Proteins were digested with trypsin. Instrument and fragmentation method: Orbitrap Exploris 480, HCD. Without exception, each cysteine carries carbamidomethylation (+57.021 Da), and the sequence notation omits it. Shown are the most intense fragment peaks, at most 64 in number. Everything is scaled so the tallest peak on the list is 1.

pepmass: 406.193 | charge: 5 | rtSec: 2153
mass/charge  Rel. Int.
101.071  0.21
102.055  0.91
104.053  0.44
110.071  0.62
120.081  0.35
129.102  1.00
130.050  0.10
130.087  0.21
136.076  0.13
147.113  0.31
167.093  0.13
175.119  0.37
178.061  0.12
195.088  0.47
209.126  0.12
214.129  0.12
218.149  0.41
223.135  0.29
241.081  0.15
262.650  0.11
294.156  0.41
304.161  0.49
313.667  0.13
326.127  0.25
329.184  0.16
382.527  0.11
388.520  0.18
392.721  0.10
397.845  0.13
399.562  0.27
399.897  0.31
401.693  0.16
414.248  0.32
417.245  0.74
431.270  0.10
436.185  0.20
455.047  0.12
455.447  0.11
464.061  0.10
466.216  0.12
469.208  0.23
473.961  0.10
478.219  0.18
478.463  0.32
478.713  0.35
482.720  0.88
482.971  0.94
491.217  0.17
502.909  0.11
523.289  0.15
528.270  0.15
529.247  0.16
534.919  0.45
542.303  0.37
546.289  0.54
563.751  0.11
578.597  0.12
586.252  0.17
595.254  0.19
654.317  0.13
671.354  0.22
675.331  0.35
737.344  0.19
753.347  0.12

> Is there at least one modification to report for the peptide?
No, nothing to report.

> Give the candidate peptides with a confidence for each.
VGHMPSTKEEGHDFQEAK (near certain, 99%)

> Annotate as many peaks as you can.
101.071 Imm-Q
102.055 Imm-E
104.053 Imm-M
110.071 Imm-H
120.081 Imm-F
129.102 a2
130.087 y1-NH3
147.113 y1
218.149 y2
294.156 b3
326.127 internal GHM
329.184 y3-H2O
466.216 y8(2+)
469.208 b13(3+)
534.919 y14(3+)
578.597 y15(3+)
586.252 y10-H2O(2+)
595.254 y10(2+)
737.344 y6
753.347 y13(2+)

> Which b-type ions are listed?
b3 and b13.